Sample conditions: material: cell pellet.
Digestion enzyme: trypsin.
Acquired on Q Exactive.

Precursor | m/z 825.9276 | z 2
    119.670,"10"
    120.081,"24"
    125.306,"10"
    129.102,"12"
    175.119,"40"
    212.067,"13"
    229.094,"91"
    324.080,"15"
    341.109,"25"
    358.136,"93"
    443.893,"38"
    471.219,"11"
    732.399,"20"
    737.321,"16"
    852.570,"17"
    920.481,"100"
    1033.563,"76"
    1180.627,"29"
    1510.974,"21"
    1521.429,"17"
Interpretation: NNELFISTASTGQLR (0.99)
PTMs: none
Theoretical neutral mass: 1649.8373 Da
Precursor mass error: +2.0 ppm
Explained intensity: 77%
Bond coverage: 7 of 14
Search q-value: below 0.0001
Protein match: DNA replication and repair protein RecF (recF, A0AAE6IR10)
Location: 260-274
Precursor neutral mass: 1649.841 Da
Stretches of unproven order: S7-T8, A9-L14
Labelled peaks:
y1: 175.119
y7: 732.399
y9: 920.481
y10: 1033.563
y11: 1180.627
b2: 229.094
b3: 358.136
b4: 471.219
b2-NH3: 212.067
b3-NH3: 341.109
immonium F: 120.081